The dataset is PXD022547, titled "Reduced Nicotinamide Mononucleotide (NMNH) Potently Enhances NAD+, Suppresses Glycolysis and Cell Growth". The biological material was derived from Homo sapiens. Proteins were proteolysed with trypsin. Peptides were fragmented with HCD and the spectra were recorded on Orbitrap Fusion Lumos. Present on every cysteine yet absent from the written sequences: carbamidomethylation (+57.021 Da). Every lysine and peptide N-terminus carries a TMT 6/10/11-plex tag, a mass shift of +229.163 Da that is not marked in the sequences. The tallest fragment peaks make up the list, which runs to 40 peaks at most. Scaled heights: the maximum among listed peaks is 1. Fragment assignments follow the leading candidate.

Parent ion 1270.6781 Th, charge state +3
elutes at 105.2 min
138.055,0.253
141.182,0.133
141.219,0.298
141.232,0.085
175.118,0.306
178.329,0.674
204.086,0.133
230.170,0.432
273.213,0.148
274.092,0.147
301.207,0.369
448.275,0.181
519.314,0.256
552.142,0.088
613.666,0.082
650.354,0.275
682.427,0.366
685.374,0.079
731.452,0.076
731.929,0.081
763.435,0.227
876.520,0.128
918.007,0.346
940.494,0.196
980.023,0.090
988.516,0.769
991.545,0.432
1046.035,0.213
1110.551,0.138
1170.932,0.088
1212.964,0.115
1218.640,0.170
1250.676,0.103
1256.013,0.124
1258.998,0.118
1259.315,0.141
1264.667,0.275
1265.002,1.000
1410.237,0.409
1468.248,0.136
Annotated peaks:
prec-NH3+++	1265.002
y19++	988.516
whole tag	230.170
b7	991.545
y24++	1410.237
b1	301.207
y6	682.427
b12++	918.007
y1	175.118
b4	650.354
prec-H2O+++	1264.667
b3	519.314
b5	763.435
y20++	1046.035
b2	448.275
a1	273.213
y21++	1110.551
b6	876.520
y13++	685.374
b9++	731.452
ID: AFAMIIDKLEEDISSSMTNSTAASRPPVTLR
Assignment confidence: 90%
Calculated mass: 3809.0109 Da; Error: +0.4 ppm; Intensity explained: 66%; Bonds covered: 14 of 30; Protein: Poly(rC)-binding protein 2 (PCBP2, Q15366); Position in protein: 71-101; Residues the ladder does not order: K8-L9, I13-T18, N19-R25, P26-L30